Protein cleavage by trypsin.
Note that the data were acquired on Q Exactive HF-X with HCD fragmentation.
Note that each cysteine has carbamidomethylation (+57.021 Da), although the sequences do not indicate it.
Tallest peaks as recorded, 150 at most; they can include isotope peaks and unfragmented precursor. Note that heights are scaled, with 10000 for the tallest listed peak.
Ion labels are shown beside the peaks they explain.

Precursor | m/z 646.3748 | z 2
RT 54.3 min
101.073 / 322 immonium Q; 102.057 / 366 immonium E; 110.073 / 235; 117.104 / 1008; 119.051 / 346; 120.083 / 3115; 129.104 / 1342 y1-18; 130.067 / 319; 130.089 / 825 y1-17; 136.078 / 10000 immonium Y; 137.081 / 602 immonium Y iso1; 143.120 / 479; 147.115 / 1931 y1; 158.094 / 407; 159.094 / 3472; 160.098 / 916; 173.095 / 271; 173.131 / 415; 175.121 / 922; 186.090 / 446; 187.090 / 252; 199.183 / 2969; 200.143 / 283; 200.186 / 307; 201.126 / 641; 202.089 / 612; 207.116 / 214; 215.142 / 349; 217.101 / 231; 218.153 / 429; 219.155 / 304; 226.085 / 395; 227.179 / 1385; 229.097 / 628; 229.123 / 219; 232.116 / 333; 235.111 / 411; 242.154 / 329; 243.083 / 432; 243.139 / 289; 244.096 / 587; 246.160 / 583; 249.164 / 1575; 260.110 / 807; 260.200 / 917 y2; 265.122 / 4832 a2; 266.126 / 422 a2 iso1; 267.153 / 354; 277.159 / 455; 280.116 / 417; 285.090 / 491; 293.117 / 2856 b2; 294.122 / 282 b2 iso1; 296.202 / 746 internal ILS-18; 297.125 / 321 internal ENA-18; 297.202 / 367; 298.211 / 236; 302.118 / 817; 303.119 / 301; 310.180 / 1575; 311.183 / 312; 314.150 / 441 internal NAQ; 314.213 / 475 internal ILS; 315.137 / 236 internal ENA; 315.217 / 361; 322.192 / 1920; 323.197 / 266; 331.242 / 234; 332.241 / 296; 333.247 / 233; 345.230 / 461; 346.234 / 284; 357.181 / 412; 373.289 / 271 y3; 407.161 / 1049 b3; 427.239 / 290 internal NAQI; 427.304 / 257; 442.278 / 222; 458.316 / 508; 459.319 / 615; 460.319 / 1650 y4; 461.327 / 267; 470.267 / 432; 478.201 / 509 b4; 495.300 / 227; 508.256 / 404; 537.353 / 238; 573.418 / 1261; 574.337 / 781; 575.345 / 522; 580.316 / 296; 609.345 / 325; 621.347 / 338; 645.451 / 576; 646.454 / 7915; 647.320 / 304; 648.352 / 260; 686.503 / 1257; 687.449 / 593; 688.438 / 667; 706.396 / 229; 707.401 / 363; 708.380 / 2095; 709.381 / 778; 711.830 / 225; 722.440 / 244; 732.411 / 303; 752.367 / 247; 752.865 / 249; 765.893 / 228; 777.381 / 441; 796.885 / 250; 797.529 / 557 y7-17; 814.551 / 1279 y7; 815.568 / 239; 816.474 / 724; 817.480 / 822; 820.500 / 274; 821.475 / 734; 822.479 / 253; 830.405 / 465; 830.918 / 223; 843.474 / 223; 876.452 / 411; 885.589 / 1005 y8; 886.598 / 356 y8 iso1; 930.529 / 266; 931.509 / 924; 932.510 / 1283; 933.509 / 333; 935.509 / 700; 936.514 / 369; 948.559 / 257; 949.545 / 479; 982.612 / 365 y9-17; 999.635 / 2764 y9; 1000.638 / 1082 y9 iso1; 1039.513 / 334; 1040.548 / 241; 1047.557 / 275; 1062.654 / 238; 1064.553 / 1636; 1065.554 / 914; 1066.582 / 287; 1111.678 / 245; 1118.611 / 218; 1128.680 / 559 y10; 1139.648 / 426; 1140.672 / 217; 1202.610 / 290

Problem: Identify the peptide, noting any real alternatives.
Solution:
1) YENAQILSIIK: 0.99
Probable co-eluting peptide: IIENISIADFR (2+), giving y1 175.121, b2 227.179, y2 322.192, b4 470.267, y4 508.256, y5 621.347, y6 708.380, y8 935.509, y9 1064.553